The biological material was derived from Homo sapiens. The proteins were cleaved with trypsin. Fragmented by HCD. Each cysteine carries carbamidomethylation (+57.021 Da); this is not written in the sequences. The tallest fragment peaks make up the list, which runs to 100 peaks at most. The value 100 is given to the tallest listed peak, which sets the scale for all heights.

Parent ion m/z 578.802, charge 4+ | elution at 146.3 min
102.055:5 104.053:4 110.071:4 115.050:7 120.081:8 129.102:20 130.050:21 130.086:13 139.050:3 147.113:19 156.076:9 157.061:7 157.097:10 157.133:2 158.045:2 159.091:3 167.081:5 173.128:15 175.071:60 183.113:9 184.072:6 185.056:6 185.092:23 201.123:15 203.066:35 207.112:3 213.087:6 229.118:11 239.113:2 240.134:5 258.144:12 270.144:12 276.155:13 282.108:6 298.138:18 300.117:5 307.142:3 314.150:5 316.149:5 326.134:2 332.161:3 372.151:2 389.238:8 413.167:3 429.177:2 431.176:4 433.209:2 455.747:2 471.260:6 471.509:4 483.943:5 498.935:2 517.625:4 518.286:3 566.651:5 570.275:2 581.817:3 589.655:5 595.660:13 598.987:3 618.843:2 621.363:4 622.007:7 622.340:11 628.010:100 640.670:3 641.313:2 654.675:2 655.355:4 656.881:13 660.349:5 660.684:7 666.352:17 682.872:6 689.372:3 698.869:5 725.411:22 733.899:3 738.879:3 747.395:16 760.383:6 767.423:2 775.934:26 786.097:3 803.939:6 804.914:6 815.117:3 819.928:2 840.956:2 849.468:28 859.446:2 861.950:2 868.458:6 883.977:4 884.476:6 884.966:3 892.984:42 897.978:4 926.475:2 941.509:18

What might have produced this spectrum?
DSLDPSFTHALRLVNQEIEK
Reliability: 99%

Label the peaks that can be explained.
102.06 = immonium E | 110.07 = immonium H | 120.08 = immonium F | 129.10 = y1-H2O | 130.09 = y1-NH3 | 147.11 = y1 | 157.10 = int PS-CO | 167.08 = int PS-H2O | 173.13 = int SL-CO | 175.07 = a2 | 183.11 = int SL-H2O | 185.06 = b2-H2O | 185.09 = int PS | 201.12 = int SL | 203.07 = b2 | 213.09 = int DP | 229.12 = int LD | 239.11 = int TH | 258.14 = y2-H2O | 276.16 = y2 | 282.11 = int DPS-H2O | 298.14 = b3-H2O | 300.12 = int DPS | 314.15 = int PSF-H2O | 316.15 = b3 | 332.16 = int PSF | 372.15 = int NQE | 389.24 = y3 | 413.17 = b4-H2O | 431.18 = b4 | 433.21 = int PSFT | 483.94 = y12+++ | 517.63 = y13+++ | 518.29 = y4 | 566.65 = y14+++ | 595.66 = y15+++ | 621.36 = y10++ | 628.01 = y16+++ | 656.88 = y11++ | 666.35 = y17+++ | 725.41 = y12++ | 760.38 = y6 | 767.42 = y13-NH3++ | 775.93 = y13++ | 840.96 = y14-NH3++ | 849.47 = y14++ | 859.45 = y7 | 883.98 = y15-H2O++ | 884.48 = y15-NH3++ | 892.98 = y15++ | 941.51 = y16++

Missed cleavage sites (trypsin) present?
missed=1; after R12.